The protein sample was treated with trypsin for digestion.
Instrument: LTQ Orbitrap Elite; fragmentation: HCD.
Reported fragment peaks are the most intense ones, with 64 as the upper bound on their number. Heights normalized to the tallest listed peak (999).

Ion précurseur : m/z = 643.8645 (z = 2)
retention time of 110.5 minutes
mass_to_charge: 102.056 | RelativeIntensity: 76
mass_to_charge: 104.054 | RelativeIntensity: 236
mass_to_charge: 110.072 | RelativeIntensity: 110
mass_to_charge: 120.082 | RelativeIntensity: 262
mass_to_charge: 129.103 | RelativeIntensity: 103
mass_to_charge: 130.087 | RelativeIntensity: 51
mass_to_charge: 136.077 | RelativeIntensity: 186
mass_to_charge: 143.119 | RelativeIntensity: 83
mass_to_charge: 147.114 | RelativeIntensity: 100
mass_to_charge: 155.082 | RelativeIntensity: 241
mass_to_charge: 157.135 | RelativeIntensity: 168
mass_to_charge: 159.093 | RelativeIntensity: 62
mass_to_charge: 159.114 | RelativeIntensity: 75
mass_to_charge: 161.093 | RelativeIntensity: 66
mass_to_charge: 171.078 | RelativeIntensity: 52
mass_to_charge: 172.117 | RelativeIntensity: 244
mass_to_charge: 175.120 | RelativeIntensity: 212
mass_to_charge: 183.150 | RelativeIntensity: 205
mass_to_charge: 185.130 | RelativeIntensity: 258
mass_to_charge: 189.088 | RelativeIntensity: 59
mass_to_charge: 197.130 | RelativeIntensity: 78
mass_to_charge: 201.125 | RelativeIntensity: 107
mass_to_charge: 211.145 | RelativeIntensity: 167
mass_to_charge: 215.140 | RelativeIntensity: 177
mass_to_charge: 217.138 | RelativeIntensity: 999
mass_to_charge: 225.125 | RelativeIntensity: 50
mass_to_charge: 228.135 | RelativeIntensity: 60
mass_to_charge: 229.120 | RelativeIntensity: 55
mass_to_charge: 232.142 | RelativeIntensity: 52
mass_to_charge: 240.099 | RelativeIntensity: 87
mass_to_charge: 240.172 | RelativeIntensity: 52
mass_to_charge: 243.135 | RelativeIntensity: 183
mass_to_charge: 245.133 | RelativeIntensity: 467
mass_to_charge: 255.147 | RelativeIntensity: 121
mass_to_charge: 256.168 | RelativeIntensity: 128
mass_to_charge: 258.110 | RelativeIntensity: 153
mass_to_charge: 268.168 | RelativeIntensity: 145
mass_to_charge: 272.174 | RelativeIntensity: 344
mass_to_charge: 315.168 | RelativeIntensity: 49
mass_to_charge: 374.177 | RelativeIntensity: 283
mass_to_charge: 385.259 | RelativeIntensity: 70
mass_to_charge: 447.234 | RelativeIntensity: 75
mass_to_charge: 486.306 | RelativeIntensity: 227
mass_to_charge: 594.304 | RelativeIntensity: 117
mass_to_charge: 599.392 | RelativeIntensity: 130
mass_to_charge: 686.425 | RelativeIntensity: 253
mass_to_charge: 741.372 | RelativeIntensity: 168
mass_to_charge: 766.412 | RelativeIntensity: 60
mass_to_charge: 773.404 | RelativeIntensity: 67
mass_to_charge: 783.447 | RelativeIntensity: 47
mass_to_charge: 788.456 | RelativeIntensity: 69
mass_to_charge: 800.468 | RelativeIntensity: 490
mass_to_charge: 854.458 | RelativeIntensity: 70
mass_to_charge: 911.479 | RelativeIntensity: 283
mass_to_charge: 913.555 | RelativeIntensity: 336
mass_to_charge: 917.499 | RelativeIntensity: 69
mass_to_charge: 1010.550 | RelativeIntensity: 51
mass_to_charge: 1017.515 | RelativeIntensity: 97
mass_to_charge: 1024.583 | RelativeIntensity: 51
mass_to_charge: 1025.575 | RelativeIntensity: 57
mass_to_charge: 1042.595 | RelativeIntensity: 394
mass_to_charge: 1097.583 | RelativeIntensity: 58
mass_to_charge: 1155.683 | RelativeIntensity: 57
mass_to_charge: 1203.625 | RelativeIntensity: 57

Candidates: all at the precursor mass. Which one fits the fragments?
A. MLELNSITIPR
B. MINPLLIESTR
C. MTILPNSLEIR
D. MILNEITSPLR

Answer A: MLELNSITIPR. The number of matched b and y ions is 12 for A, 4 for B, 2 for C and 6 for D.

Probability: 99%
Assigned peaks: 102.06 [imm(E)]; 104.05 [imm(M)]; 175.12 [y1]; 183.15 [IP-CO internal]; 197.13 [IT-H2O internal]; 201.13 [SI internal]; 211.15 [IP internal]; 215.14 [IT internal]; 217.14 [a2]; 225.13 [LE-H2O internal]; 228.14 [LN internal]; 243.14 [LE internal]; 245.13 [b2]; 255.15 [y2-NH3]; 272.17 [y2]; 315.17 [LNS internal]; 374.18 [b3]; 385.26 [y3]; 486.31 [y4]; 599.39 [y5]; 686.43 [y6]; 783.45 [y7-NH3]; 800.47 [y7]; 913.56 [y8]; 1024.58 [y9-H2O]; 1025.58 [y9-NH3]; 1042.60 [y9]; 1155.68 [y10]
Probable second peptide in the scan: TSSVGLFFGAGSR, 2+, precursor 643.33. Ions: 189.09 [b2]; 447.23 [y5]; 594.30 [y6]; 741.37 [y7]; 854.46 [y8]; 911.48 [y9]; 1010.55 [y10]; 1097.58 [y11]